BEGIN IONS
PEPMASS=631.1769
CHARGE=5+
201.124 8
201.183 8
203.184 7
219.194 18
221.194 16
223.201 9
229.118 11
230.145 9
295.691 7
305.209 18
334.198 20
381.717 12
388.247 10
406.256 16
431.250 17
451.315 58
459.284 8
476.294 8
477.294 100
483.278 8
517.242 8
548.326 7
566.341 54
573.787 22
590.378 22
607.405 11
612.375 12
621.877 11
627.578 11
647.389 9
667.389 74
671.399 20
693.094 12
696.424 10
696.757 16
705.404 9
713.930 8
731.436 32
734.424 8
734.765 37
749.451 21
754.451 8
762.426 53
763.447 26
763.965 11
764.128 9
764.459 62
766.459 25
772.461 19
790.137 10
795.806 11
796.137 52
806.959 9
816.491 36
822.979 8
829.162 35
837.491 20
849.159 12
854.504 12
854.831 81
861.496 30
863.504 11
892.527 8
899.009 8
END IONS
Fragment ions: {"451.315": "y1", "566.341": "y2", "667.389": "y3", "334.198": "y3++", "766.459": "y4", "837.491": "y5", "749.451": "y8++", "822.979": "y9++", "693.094": "y10+++", "731.436": "y11+++", "764.459": "y12+++", "816.491": "y14+++", "854.831": "y15+++", "892.527": "y16+++", "406.256": "b1", "477.294": "b2", "590.378": "b3", "705.404": "b4", "762.426": "b5", "861.496": "b6", "754.451": "b9++", "696.424": "b11+++", "734.765": "b12+++", "772.461": "b13+++", "796.137": "b14+++", "829.162": "b15+++", "548.326": "y2-H2O", "459.284": "b2-H2O", "627.578": "precursor-H2O^5", "201.124": "int. VT", "229.118": "int. ID", "305.209": "cleaved tag", "696.757": "b11+++ iso1"}
Putative peptide: [+304.2054]-TAIDGVVDK[+304.2054]FK[+304.2054]DIAVTDK[+304.2054] 99%
Modifications: an iTRAQ 8-plex tag on the N-terminus, an iTRAQ 8-plex tag on K9, an iTRAQ 8-plex tag on K11 and an iTRAQ 8-plex tag on K18; Chemical formula: C114[13C]28H239N33[15N]4O41; Calculated mass: 3150.8575 Da; Share of listed intensity explained: 73%; Backbone bonds with an ion: 17 of 17; Precursor neutral mass: 3150.848 Da; Stretches of unproven order: none

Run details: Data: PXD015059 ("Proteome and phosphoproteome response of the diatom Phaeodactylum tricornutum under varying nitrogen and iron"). The sample derives from Phaeodactylum tricornutum. Sample conditions: material: cells. The digest was prepared with trypsin. The instrument was LTQ Orbitrap Velos.